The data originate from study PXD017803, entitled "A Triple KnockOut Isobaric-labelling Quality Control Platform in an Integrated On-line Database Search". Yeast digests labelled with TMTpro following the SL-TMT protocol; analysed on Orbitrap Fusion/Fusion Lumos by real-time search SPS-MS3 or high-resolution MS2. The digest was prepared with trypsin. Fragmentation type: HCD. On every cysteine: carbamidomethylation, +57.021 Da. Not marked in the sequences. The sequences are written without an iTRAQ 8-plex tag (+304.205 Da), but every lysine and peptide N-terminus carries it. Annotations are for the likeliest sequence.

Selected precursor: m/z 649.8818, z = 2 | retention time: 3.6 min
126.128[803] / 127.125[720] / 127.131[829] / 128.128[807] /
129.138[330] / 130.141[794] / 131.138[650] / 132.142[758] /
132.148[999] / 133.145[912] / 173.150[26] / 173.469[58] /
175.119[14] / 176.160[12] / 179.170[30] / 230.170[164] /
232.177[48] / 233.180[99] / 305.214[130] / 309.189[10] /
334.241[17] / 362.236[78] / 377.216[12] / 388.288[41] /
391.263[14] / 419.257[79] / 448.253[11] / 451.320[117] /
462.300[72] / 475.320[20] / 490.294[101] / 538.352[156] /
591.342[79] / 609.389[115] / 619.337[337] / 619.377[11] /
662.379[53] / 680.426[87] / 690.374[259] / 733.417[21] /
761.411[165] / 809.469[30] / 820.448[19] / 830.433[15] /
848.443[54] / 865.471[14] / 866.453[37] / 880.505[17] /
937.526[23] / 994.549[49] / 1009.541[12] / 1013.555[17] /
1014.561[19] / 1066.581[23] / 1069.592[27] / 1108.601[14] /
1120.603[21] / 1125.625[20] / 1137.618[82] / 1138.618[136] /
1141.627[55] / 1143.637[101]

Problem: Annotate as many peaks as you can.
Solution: 619.337: b4, 690.374: b5, 761.411: b6, 538.352: y2, 305.214: cleaved tag, 451.320: y1, 609.389: y3, 490.294: b3, 680.426: y4, 419.257: b2, 591.342: a4, 362.236: b1, 462.300: a3, 848.443: b7, 662.379: a5, 809.469: y5, 937.526: y7, 733.417: a6, 820.448: a7, 880.505: y6, 334.241: a1, 830.433: b7-18, 391.263: a2

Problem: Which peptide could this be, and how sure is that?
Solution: GGAEAASK [firm]

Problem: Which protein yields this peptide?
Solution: Cystathionine gamma-lyase (CYS3, P31373), residues 315 to 322.